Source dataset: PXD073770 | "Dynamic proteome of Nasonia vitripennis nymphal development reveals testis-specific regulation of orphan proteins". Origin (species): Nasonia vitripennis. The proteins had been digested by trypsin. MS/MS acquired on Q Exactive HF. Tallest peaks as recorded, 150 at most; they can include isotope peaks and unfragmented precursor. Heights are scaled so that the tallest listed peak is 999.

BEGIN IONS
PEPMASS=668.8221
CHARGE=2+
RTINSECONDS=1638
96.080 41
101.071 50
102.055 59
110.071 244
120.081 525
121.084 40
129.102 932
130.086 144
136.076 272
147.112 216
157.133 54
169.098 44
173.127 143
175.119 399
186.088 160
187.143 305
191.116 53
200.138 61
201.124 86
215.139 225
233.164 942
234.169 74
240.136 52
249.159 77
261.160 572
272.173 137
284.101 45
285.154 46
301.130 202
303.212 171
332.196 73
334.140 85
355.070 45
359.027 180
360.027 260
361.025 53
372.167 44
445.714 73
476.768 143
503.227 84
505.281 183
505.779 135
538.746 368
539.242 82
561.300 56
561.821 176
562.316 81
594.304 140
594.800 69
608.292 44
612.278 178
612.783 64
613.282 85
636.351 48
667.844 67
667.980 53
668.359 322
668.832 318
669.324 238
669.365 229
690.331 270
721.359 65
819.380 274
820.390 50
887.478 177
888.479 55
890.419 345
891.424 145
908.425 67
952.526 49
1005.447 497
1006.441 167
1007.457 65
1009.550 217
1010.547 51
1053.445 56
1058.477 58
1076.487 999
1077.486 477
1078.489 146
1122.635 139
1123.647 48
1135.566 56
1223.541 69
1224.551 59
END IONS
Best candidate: LFADAEEEEKR
Conf.: 0.99
Chemical formula: C57H89N15O22 | Calculated monoisotopic mass: 1335.6307 Da | Explained intensity: 47% | Cleavages seen: 8 of 10 | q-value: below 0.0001 | Order not fixed by the main ion series: none
Fragment annotation: E immonium = 102.06; F immonium = 120.08; F immonium isotope = 121.08; y1+ = 175.12; a2+ = 233.16; a2+ isotope = 234.17; b2+ = 261.16; y2+ = 303.21; b3+ = 332.20; internal FAD = 334.14; y7++ = 445.71; y8++ = 503.23; y9++ = 538.75; y9++ isotope = 539.24; y4+ = 561.30; y10++ = 612.28; y10++ isotope = 612.78; y10++ 2nd isotope = 613.28; y6+ = 819.38; y6+ isotope = 820.39; y7+ = 890.42; y7+ isotope = 891.42; y8+ = 1005.45; y9-H2O+ = 1058.48; y9+ = 1076.49; y9+ isotope = 1077.49; y9+ 2nd isotope = 1078.49; y10+ = 1223.54; y10+ isotope = 1224.55